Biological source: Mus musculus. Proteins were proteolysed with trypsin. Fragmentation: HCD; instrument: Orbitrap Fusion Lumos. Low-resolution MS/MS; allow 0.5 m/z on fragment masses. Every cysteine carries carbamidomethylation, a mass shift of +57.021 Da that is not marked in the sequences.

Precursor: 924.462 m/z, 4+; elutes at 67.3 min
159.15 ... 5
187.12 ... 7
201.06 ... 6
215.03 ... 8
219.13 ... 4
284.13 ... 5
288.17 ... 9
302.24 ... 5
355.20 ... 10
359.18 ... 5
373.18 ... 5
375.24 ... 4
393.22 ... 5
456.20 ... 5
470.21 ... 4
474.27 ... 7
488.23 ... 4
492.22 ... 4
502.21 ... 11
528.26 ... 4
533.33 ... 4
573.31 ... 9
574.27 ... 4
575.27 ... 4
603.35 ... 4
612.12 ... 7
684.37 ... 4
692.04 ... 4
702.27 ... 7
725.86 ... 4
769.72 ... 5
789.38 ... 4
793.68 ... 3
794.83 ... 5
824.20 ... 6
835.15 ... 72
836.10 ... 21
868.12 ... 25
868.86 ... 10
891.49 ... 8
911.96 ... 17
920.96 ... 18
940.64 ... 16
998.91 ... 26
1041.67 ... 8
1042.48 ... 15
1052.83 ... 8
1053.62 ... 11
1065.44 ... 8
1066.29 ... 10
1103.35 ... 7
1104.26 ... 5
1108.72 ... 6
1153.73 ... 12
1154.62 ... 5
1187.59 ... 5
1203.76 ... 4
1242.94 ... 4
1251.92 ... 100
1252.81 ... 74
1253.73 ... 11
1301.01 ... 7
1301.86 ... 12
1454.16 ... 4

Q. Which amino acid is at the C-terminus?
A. Lysine, K.

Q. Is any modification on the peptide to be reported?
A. None to report.

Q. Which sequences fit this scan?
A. DVSAEAESSSMVPVTTEEAKPVPMPAHIAVTPSTTK
Confidence: 0.99

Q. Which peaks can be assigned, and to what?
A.
1251.92 y(24)(2+)
835.15 y(24)(3+)
998.91 y(29)(3+)
868.12 y(25)(3+)
911.96 y(26)(3+)
940.64 y(27)(3+)
1153.73 y(22)(2+)
502.21 b(5)
1066.29 a(11)
355.20 b(4)-H2O
573.31 b(6)
1052.83 y(20)(2+)
215.03 b(2)
1103.35 y(21)(2+)
702.27 b(7)
373.18 b(4)
302.24 b(3)
284.13 b(3)-H2O
684.37 b(7)-H2O
789.38 b(8)
533.33 y(5)
725.86 y(14)(2+)
574.27 b(6) 13C

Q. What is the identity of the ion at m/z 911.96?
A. The m/z 911.96 peak is y(26)(3+), meaning the last 26 residues (MVPVTTEEAKPVPMPAHIAVTPSTTK), charge 3+.

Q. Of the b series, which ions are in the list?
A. b2, b3, b4, b5, b6, b7 and b8.

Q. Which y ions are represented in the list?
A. y5, y14, y20, y21, y22, y24, y25, y26, y27 and y29.

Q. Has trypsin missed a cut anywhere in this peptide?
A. No site was missed.